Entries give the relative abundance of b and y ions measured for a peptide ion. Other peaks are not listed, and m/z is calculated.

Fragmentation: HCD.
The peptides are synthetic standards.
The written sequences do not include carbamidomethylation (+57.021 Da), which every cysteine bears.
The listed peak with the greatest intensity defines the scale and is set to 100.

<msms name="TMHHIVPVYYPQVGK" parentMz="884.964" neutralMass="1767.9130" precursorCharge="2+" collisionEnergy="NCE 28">
<mzs>204.134 303.203 370.154 507.213 528.314 620.297 621.310 691.377 700.390 719.366 733.866 768.920 854.441 1050.562 1078.550 1149.630 1241.614 1262.714 1399.773 1466.725</mzs>
<intensities>24 23 41 53 85 67 21 7 22 87 15 20 9 100 10 71 30 32 26 9</intensities>
<ion>"y_2" "y_3" "b_3" "b_4" "y_5" "b_5" "b_10^2" "y_6" "y_12^2" "b_6" "b_12^2" "y_13^2" "y_7" "y_9" "b_9" "y_10" "b_10" "y_11" "y_12" "b_12"</ion>
</msms>

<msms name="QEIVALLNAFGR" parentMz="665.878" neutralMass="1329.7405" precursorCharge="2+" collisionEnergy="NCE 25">
<mzs>175.119 232.140 258.108 371.193 379.209 395.732 431.251 450.246 470.261 480.785 537.327 541.298 564.289 654.382 677.373 767.466 790.457 861.494 952.546 960.562 1073.647 1202.689</mzs>
<intensities>3 17 72 61 16 2 3 18 20 9 3 15 66 12 89 4 65 100 2 58 35 2</intensities>
<ion>"y_1" "y_2" "b_2" "b_3" "y_3" "y_7^2" "y_8^2" "y_4" "b_4" "y_9^2" "y_10^2" "b_5" "y_5" "b_6" "y_6" "b_7" "y_7" "y_8" "b_9" "y_9" "y_10" "y_11"</ion>
</msms>

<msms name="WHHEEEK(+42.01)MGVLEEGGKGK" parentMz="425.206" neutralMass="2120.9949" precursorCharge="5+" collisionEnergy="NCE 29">
<mzs>147.113 204.134 223.640 273.152 324.146 332.229 340.151 352.682 360.148 389.251 409.224 424.670 446.272 461.204 487.269 509.723 575.315 603.753 704.357 719.290 817.441 848.332 1018.438</mzs>
<intensities>11 13 3 3 7 2 10 4 2 3 34 19 39 11 9 100 64 16 50 9 21 18 11</intensities>
<ion>"y_1" "y_2" "y_5^2" "y_8^3" "b_2" "y_3" "b_7^3" "y_7^2" "b_5^2" "y_4" "y_8^2" "b_6^2" "y_5" "b_3" "y_10^2" "b_7^2" "y_6" "b_9^2" "y_7" "b_5" "y_8" "b_6" "b_7"</ion>
</msms>

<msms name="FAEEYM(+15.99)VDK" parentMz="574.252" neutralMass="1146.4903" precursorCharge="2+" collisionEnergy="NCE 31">
<mzs>147.113 219.113 262.140 336.157 348.155 361.208 465.200 477.198 500.718 508.244 671.307 800.349 929.392 1000.429</mzs>
<intensities>9 98 21 5 14 21 2 4 2 18 39 43 100 56</intensities>
<ion>"y_1" "b_2" "y_2" "y_5^2" "b_3" "y_3" "y_7^2" "b_4" "y_8^2" "y_4" "y_5" "y_6" "y_7" "y_8"</ion>
</msms>

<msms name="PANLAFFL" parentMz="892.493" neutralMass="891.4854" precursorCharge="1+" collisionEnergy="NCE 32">
<mzs>169.097 279.170 283.140 396.224 467.261 614.330 761.398</mzs>
<intensities>13 4 100 44 33 10 2</intensities>
<ion>"b_2" "y_2" "b_3" "b_4" "b_5" "b_6" "b_7"</ion>
</msms>

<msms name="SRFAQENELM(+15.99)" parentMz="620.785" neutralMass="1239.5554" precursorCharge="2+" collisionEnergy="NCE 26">
<mzs>166.053 244.140 279.137 391.209 408.180 417.199 462.246 481.720 522.223 538.262 590.305 651.265 719.347 779.324 833.390 962.433 997.430 1075.517</mzs>
<intensities>97 6 43 2 3 4 11 24 5 4 21 4 21 3 21 94 2 100</intensities>
<ion>"y_1" "b_2" "y_2" "b_3" "y_3" "b_7^2" "b_4" "b_8^2" "y_4" "b_9^2" "b_5" "y_5" "b_6" "y_6" "b_7" "b_8" "y_8" "b_9"</ion>
</msms>

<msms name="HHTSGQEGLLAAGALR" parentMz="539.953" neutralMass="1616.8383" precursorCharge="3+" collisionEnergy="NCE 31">
<mzs>175.119 244.153 275.125 288.203 324.646 336.214 359.240 376.173 389.167 392.756 416.262 417.678 421.266 463.205 474.220 485.788 487.299 520.226 530.762 549.817 558.336 566.281 578.328 601.799 621.844 648.285 671.420 777.327 784.504 834.349 841.525 947.433 970.568 1060.517 1098.627</mzs>
<intensities>8 2 9 9 12 3 5 3 9 2 43 64 36 2 31 5 67 4 12 24 100 7 28 1 14 10 53 5 5 46 23 36 4 2 3</intensities>
<ion>"y_1" "y_5^2" "b_2" "y_2" "b_6^2" "y_7^2" "y_3" "b_3" "b_7^2" "y_8^2" "y_4" "b_8^2" "y_9^2" "b_4" "b_9^2" "y_10^2" "y_5" "b_5" "b_10^2" "y_11^2" "y_6" "b_11^2" "y_12^2" "b_12^2" "y_13^2" "b_6" "y_7" "b_7" "y_8" "b_8" "y_9" "b_9" "y_10" "b_10" "y_11"</ion>
</msms>

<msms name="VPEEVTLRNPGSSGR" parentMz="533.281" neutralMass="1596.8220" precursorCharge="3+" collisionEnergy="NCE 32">
<mzs>175.119 197.128 280.643 406.204 415.715 455.214 463.226 472.257 522.781 560.279 572.315 636.836 674.322 701.358 749.884</mzs>
<intensities>1 5 4 1 4 4 2 6 23 7 29 76 4 100 67</intensities>
<ion>"y_1" "b_2" "y_6^2" "y_4" "y_8^2" "b_4" "y_5" "y_9^2" "y_10^2" "y_6" "y_11^2" "y_12^2" "y_7" "y_13^2" "y_14^2"</ion>
</msms>

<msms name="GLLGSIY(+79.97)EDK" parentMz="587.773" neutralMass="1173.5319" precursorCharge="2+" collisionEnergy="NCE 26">
<mzs>147.113 171.113 262.140 284.197 341.218 391.182 417.668 428.250 446.178 502.720 559.262 634.212 747.296 834.328 891.350 1004.434</mzs>
<intensities>2 30 4 15 5 2 5 3 1 53 2 19 13 27 100 30</intensities>
<ion>"y_1" "b_2" "y_2" "b_3" "b_4" "y_3" "y_6^2" "b_5" "y_7^2" "y_8^2" "y_9^2" "y_4" "y_5" "y_6" "y_7" "y_8"</ion>
</msms>

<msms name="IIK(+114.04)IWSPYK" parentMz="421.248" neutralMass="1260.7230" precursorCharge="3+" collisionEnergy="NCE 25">
<mzs>147.113 204.118 227.175 235.160 247.634 310.176 407.229 469.313 494.261 518.285 574.827 582.397 680.340 793.424</mzs>
<intensities>40 10 38 7 11 20 92 29 100 61 44 22 94 32</intensities>
<ion>"y_1" "y_3^2" "b_2" "b_3^2" "y_4^2" "y_2" "y_3" "b_3" "y_4" "y_7^2" "y_8^2" "b_4" "y_5" "y_6"</ion>
</msms>

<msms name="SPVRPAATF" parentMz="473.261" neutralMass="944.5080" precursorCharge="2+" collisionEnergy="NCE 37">
<mzs>166.086 185.092 220.634 267.134 269.161 284.160 304.679 340.198 390.722 440.262 506.261 537.314 608.352 662.362 679.389 761.430 780.436 858.483</mzs>
<intensities>100 14 1 30 3 5 8 4 1 32 3 2 20 10 53 15 12 3</intensities>
<ion>"y_1" "b_2" "b_4^2" "y_2" "b_5^2" "b_3" "b_6^2" "b_7^2" "b_8^2" "b_4" "y_5" "b_5" "b_6" "y_6" "b_7" "y_7" "b_8" "y_8"</ion>
</msms>